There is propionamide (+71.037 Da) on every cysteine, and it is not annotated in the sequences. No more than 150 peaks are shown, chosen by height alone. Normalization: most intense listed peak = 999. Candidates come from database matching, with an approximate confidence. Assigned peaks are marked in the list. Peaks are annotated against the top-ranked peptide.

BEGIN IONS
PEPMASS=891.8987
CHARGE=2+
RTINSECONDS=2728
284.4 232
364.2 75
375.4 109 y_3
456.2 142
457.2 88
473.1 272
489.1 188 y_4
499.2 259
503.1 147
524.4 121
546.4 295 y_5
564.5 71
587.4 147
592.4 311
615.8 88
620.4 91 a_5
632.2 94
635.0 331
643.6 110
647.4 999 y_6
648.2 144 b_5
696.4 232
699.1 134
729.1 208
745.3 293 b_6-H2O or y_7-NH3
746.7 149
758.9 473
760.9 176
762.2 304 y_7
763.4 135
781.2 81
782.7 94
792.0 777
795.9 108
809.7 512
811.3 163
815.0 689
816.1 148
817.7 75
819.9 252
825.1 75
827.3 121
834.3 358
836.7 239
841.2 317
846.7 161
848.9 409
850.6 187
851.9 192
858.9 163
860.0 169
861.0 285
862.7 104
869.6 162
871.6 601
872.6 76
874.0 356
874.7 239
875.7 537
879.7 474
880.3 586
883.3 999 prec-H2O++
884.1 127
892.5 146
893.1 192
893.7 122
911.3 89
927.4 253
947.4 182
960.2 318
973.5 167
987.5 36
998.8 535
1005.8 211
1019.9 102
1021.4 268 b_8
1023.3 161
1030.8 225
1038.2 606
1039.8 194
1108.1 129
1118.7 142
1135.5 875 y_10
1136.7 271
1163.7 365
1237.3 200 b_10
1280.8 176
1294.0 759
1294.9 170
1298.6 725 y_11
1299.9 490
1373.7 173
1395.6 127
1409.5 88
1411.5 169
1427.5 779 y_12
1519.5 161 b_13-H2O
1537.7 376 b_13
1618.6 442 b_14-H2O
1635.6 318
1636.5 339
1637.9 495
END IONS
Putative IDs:
1. ILEEYDEEDTGNEVK, 0.99
Modified residues: none
Calculated monoisotopic mass: 1781.7843 Da
Mass error: -0.8 ppm
Bond coverage: 9 of 14
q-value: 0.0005
Measured neutral mass: 1781.783 Da
Order taken from the database: I1-E3, D6-E8, V14-K15

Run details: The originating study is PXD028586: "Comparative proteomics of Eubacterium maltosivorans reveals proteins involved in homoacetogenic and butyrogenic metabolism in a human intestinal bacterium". This one is from Eubacterium maltosivorans. Digest: trypsin. Fragmentation: CID; instrument: LTQ Orbitrap. MS2 resolution: low (0.5 m/z tolerance).